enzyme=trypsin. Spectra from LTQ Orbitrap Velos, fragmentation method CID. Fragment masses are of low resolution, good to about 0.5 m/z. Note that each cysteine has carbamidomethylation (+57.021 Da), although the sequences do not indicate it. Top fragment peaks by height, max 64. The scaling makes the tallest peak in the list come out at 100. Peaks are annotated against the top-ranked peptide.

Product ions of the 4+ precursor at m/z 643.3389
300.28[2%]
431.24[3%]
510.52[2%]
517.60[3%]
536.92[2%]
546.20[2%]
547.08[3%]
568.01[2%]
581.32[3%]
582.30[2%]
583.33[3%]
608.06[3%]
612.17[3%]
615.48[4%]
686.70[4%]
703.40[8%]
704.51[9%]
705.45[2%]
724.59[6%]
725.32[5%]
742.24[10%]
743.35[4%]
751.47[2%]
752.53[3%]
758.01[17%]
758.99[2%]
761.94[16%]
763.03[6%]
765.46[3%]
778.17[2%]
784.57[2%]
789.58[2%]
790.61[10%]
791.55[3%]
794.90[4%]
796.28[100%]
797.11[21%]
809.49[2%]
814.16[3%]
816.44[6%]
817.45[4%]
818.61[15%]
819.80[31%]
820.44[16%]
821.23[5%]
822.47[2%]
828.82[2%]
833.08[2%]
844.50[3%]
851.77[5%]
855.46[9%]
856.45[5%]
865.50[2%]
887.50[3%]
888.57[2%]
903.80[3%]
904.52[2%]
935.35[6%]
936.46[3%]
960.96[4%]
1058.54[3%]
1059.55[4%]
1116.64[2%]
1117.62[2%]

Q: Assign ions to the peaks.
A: 703.40 = y6; 816.44 = y7 +L; 887.50 = y8 +A; 761.94 = y13^2+; 818.61 = y14^2+ +L; 758.01 = y20^3+; 796.28 = y21^3+ +D; 819.80 = y22^3+ +A; 765.46 = b7; 935.35 = b9 +GL; 704.51 = y12^2+ or b13^2+; 817.45 = y7 M+1; 936.46 = b9 M+1

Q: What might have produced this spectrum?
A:
1. LADVDK(+8)DGLLDDEEFALANHLIK(+8) 0.99